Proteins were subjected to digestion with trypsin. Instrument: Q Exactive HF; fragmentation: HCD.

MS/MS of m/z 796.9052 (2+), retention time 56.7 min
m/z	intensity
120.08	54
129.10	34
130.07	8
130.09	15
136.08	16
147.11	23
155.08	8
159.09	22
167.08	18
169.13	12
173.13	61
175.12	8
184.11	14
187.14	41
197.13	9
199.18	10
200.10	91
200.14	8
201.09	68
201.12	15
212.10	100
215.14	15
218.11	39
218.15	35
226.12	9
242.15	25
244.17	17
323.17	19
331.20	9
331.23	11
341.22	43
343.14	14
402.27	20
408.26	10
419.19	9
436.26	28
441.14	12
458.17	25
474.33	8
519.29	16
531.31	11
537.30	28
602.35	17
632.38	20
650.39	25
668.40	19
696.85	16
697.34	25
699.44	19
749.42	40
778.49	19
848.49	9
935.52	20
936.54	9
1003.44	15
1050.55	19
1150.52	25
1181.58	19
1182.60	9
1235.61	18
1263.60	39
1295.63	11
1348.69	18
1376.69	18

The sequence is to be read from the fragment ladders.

The neutral mass of the precursor (m/z 796.9052, 2+) is 1591.796 Da.

Here is the y series, read from the C-terminus and starting from water plus a proton (19.018):
y1 147.11: +128.09 = K
y2 218.15: +71.04 = A
y3 331.23: +113.08 = L/I
y4 402.27: +71.04 = A
y5 531.31: +129.04 = E
y6 602.35: +71.04 = A
y7 749.42: +147.07 = F
y8 848.49: +99.07 = V
y9 935.52: +87.03 = S
y10 1050.55: +115.03 = D
y11 1181.58: +131.03 = M
y12 1295.63: +114.05 = N
From the last y ion to the intact peptide (MH+): 297.17 = unidentified residues

Putting the steps together: [297.17]NMDSVFAEALAK. This is not a full sequence. Leu and Ile weigh the same, so both are written L.

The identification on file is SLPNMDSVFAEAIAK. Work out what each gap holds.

297.17 = SLP (calculated 297.169)
Total: 1591.792 Da calculated, 1591.796 Da from the precursor.

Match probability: 0.99
Peak annotations:
y(1): 147.11
y(2): 218.15
y(3): 331.23
y(4): 402.27
y(5): 531.31
y(6): 602.35
y(7): 749.42
y(8): 848.49
y(9): 935.52
y(10): 1050.55
y(11): 1181.58
y(12): 1295.63
y(13)(2+): 696.85
b(2): 201.12
y(1)-H2O: 129.10
y(1)-NH3: 130.09
y(2)-H2O: 200.14
a(2): 173.13
int. PNM: 343.14
int. FAEA: 419.19
int. PNMD: 458.17
immonium F: 120.08
y(13)(2+)+i: 697.34